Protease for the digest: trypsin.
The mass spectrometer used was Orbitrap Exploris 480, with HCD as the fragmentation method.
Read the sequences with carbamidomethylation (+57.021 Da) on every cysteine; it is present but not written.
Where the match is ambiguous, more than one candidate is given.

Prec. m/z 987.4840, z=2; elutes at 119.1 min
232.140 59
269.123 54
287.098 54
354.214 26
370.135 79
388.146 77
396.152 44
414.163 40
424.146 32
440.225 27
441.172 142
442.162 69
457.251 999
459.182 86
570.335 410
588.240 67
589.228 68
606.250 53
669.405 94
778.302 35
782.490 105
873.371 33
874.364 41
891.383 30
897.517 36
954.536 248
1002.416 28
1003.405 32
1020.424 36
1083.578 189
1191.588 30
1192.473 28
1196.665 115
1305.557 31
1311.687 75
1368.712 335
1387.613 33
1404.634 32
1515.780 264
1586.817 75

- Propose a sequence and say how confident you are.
  DGNTAFGDLEGDLVLPQGR
Confidence in the match: almost certain

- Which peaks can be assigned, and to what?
  457.25	y4
570.34	y5
1368.71	y13
1515.78	y14
954.54	y9
1083.58	y10
441.17	b5-H2O
1196.67	y11
782.49	y7
669.41	y6
459.18	b5
370.14	b4-H2O
388.15	b4
1311.69	y12
1586.82	y15
589.23	b6-NH3
588.24	b6-H2O
232.14	y2
287.10	b3
606.25	b6
874.36	b9-NH3
1020.42	b10
897.52	y8
778.30	b8
873.37	b9-H2O
1003.41	b10-NH3
1404.63	b14
1305.56	b13
891.38	b9
1192.47	b12
1002.42	b10-H2O
440.23	y4-NH3

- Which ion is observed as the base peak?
  The peak at m/z 457.251 belongs to y4, i.e. the last 4 residues (PQGR), charge 1+.

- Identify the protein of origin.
  Lytic transglycosylase (RL3329, Q1ME11, Rhizobium johnstonii), residues 281 to 299 (shared; other genes: 3).

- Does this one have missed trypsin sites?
  It has none.

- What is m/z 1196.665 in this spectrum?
  m/z 1196.665, ion y11, the last 11 residues (LEGDLVLPQGR), charge 1+.